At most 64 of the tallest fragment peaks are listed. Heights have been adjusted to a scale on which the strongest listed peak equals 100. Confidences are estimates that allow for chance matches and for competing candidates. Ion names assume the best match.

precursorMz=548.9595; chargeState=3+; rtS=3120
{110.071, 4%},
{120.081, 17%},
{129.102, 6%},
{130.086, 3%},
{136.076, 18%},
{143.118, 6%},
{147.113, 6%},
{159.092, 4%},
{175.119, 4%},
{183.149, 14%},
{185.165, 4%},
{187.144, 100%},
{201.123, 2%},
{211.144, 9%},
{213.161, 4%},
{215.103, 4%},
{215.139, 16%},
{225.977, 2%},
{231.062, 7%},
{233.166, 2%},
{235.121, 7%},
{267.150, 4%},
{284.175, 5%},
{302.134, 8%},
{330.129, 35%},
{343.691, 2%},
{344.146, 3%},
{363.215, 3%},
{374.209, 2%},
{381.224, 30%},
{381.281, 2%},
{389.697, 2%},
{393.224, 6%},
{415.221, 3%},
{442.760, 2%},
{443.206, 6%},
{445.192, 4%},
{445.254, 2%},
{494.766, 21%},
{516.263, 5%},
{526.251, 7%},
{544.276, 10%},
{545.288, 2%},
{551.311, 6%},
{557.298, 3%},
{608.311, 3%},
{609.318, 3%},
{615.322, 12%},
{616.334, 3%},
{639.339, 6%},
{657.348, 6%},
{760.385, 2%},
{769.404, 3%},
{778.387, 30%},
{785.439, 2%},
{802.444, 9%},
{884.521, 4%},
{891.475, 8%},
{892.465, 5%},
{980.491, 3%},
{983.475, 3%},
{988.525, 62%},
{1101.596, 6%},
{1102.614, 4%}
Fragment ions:
  147.113 y1
  284.175 y2
  381.224 y3
  615.322 y5
  778.387 y6
  389.697 y6(2+)
  891.475 y7
  988.525 y8
  494.766 y8(2+)
  551.311 y9(2+)
  215.139 b2
  445.192 b4
  657.348 b6
  129.102 y1-H2O
  130.086 y1-NH3
  363.215 y3-H2O
  526.251 b5-H2O
  639.339 b6-H2O
  187.144 a2
  183.149 internal-LP-CO
  185.165 internal-VL-CO
  211.144 internal-LP
  213.161 internal-VL
  215.103 internal-DV
  231.062 internal-DD
  235.121 internal-PH
  330.129 internal-DDV
  344.146 internal-LDD
  374.209 internal-PIY
  608.311 internal-PIYAY
  110.071 H immonium
  136.076 Y immonium
Likeliest peptide: TLDDVLPIYAYPHK
ID confidence: almost certain, 99%
Modified residues: none; Chemical formula: C78H117N17O22; Precursor error: +0.5 ppm; Matched intensity: 76%; Backbone bonds with an ion: 10 of 13

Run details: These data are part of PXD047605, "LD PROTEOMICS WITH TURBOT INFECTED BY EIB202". Organism: Scophthalmus maximus. Sample conditions: material: liver lipid droplets; time: 48 hours post-injection; treatment: PBS injection (control). Cleavage enzyme: trypsin. Instrument: Q Exactive HF (fragmentation by HCD).